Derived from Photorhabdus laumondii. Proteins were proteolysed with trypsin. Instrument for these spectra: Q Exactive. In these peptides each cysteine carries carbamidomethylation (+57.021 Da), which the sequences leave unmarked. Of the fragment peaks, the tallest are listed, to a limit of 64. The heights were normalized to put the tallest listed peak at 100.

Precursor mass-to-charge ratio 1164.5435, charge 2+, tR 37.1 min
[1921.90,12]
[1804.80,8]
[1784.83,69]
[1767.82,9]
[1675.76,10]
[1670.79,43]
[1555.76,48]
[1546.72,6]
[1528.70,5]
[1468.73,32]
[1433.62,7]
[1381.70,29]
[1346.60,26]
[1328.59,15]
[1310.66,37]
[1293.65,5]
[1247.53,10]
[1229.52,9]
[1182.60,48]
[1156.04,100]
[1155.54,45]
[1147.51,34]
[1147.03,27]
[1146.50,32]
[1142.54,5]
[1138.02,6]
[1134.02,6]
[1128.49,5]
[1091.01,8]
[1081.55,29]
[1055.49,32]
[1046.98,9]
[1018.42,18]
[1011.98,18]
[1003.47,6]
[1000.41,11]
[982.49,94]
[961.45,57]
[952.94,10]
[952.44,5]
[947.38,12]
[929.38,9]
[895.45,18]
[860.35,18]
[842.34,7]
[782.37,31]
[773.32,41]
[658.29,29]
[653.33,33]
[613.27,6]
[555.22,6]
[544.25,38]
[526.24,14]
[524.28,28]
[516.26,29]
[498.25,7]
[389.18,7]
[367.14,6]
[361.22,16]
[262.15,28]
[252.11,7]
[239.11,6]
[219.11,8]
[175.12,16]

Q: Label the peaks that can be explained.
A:
175.12 → y1
219.11 → b2
239.11 → int. TH
252.11 → int. HN
262.15 → y2
361.22 → y3
367.14 → int. HND
389.18 → b4-H2O
516.26 → a5
524.28 → y4
526.24 → b5-H2O
544.25 → b5
653.33 → y5
658.29 → b6
773.32 → b7
782.37 → y6
842.34 → b8-H2O
860.35 → b8
895.45 → y7
929.38 → b9-H2O
947.38 → b9
952.44 → y17-H2O++
952.94 → y17-NH3++
961.45 → y17++
982.49 → y8
1000.41 → b10-H2O
1011.98 → y18++
1018.42 → b10
1046.98 → y19-NH3++
1055.49 → y19++
1081.55 → y9
1091.01 → y20++
1155.54 → precursor-H2O++
1156.04 → precursor-NH3++
1182.60 → y10
1229.52 → b12-H2O
1247.53 → b12
1310.66 → y11
1328.59 → b13-H2O
1346.60 → b13
1381.70 → y12
1433.62 → b14
1468.73 → y13
1528.70 → b15-H2O
1546.72 → b15
1555.76 → y14
1670.79 → y15
1675.76 → b16
1767.82 → y16-NH3
1784.83 → y16
1804.80 → b17
1921.90 → y17

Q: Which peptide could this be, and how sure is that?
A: FASTHNDSSAQTVSLEEYVSR
Probability correct: 0.99